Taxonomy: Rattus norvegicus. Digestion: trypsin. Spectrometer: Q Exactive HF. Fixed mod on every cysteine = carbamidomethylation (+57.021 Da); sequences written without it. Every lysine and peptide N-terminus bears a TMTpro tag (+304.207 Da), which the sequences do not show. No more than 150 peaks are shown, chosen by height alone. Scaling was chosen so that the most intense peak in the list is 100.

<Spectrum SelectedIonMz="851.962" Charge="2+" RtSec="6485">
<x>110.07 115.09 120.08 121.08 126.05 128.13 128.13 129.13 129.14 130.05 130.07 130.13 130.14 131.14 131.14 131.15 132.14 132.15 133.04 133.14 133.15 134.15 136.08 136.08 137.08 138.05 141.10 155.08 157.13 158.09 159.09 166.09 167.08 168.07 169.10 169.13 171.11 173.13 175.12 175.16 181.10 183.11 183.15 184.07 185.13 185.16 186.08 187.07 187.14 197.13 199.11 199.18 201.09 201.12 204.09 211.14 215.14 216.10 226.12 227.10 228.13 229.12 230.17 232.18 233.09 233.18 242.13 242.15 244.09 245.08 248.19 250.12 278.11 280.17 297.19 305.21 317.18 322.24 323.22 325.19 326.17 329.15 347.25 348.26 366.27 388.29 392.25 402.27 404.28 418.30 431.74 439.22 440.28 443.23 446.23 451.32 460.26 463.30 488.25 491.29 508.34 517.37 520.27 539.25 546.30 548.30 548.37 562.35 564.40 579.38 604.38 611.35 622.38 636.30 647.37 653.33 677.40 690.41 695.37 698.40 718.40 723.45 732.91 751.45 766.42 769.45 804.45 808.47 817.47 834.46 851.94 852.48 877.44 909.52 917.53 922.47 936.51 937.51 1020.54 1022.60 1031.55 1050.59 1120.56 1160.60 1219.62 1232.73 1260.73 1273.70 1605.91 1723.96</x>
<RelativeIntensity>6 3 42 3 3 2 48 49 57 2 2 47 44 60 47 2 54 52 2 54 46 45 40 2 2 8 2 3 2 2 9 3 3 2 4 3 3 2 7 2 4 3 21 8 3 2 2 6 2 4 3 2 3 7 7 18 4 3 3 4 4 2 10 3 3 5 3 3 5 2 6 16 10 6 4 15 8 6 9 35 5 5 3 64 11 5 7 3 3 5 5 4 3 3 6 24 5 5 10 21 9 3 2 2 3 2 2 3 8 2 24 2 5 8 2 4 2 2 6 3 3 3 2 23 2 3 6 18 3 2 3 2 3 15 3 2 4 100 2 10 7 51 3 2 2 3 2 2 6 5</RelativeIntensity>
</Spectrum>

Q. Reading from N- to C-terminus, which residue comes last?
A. Residue: phenylalanine (F).

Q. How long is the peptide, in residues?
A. 11 residues long.

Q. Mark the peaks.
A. y1 +F (166.09), y2 +Y (329.15), y5 +PLN (653.33), y6 +L (766.42), b1 +W (491.29), b2 +L (604.38), b3 +F (751.45), b4 +G (808.47), b5 +E (937.51), b6 +L (1050.59), b8 +PL (1260.73), y4-NH3 (539.25), y5-NH3 (636.30), y7-H2O (877.44), a1 (463.30), a3 (723.45), a5 (909.52), a6 (1022.60), a8 (1232.73), int(PLN) (325.19), int(PLNY) (488.25), Imm-F (120.08), Imm-Y (136.08), Imm-W (159.09), cleaved tag (305.21), reporter (128.13), reporter (128.13), reporter (129.13), reporter (129.14), reporter (130.13), reporter (130.14), reporter (131.14), reporter (131.14), reporter (131.15), reporter (132.14), reporter (132.15), reporter (133.14), reporter (133.15), reporter (134.15), Imm-F+i (121.08), Imm-Y+i (137.08)

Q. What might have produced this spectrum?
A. WLFGELPLNYF
How sure: almost certain

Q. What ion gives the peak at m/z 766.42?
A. The peak at m/z 766.42 is the ion y6, which here means the last 6 residues (LPLNYF), charge 1+.